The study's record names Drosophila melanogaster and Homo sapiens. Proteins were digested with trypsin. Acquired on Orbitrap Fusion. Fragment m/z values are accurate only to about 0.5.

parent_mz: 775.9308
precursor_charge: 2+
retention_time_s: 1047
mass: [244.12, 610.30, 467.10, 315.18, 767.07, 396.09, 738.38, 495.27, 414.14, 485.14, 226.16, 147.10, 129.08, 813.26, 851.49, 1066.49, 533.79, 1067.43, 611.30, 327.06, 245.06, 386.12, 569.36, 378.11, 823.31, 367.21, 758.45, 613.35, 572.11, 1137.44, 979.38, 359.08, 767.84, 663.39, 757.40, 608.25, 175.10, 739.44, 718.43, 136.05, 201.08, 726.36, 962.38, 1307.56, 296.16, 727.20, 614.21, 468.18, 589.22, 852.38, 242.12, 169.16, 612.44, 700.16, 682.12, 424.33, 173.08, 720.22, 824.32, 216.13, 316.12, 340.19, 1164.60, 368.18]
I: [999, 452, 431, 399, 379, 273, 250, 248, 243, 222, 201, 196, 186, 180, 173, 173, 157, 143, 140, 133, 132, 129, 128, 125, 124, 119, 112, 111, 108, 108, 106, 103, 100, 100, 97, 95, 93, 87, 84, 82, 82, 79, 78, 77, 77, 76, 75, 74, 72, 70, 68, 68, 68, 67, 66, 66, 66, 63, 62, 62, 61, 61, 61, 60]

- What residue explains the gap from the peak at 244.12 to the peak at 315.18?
  Gap: 71.06 | Match: alanine (A) | Residue mass: 71.04

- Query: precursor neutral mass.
  Computed: 1549.847 Da. Method: (m/z − 1.00728) × 2.

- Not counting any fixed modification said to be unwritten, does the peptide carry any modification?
  The answer is yes: cyclisation to pyroglutamate on the N-terminus.

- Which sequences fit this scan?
  [Gln->pyro-Glu]-QNTSASQLKPVVAPK
Chance of being right: 0.99

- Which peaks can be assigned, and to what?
  129.08: y1-H2O, 147.10: y1, 226.16: b2 or y2-H2O, 244.12: y2, 315.18: y3, 327.06: b3, 386.12: a4, 396.09: b4-H2O, 414.14: b4 or y4, 467.10: b5-H2O, 485.14: b5, 495.27: y5-H2O, 533.79: y10++, 569.36: y11++ or b11++, 572.11: b6, 610.30: y6, 611.30: y6 13C, 613.35: y12++, 663.39: y13++, 682.12: b7-H2O, 700.16: b7, 738.38: y7, 739.44: y7 13C, 767.07: precursor-H2O++, 813.26: b8, 851.49: y8, 852.38: y8 13C, 1066.49: y10, 1067.43: y10 13C, 1137.44: b11, 1307.56: b13

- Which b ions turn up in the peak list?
  b3, b5, b6, b7, b8, b11 and b13.